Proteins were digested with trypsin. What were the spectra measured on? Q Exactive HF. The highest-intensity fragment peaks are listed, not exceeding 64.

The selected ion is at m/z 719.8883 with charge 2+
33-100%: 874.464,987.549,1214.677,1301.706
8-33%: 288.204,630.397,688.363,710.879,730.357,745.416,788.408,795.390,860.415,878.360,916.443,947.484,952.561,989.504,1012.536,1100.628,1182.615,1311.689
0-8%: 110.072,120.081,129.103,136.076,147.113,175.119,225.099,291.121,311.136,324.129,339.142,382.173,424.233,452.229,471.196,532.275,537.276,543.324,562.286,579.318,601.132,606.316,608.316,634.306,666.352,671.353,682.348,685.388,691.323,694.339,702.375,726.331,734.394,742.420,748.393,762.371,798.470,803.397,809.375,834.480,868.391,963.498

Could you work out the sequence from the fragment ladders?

The neutral mass is 1437.762 Da for the 2+ precursor at m/z 719.8883.

y series, reading in from the C-terminus, initial value water plus a proton (19.018):
y1 175.119: +156.101 = R
y2 288.204: +113.085 = L/I
y? 630.397: +342.193 = a gap that could be R + W
y? 745.416: +115.019 = D
y? 874.464: +129.048 = E
y? 987.549: +113.085 = L/I
y? 1100.628: +113.079 = L/I
y? 1214.677: +114.049 = N
y? 1301.706: +87.029 = S
From the last y ion to the intact peptide (MH+): 137.06 = H

b ions, from the N-terminus, starting at a proton (1.007):
b2 225.099: +224.092 = a gap that could be H + S
b3 339.142: +114.043 = N
b4 452.229: +113.087 = L/I
b? 809.375: +357.146 = a gap (residues unknown)

Together the steps give HSNLLED<342.193>LR, with each open stretch written as its mass. Any L could be I.

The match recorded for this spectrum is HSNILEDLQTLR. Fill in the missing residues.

342.193 = LQT (calculated 342.190)
Its calculated mass is 1437.758 Da, and the precursor gives 1437.762.

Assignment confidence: 99%
Peak labels: Imm-H = 110.072, y1 = 175.119, b2 = 225.099, y2 = 288.204, b3 = 339.142, a4 = 424.233, b4 = 452.229, y5 = 630.397, prec-H2O(2+) = 710.879, y6 = 745.416, b7 = 809.375, y7 = 874.464, y8 = 987.549, y9 = 1100.628, y10 = 1214.677, y11 = 1301.706
Probable co-eluting peptide: TYQELLVNQNPIAQPLASR, 3+, precursor 719.06. Ions: y5 = 543.324, y7 = 742.420, b6 = 748.393, y9 = 952.561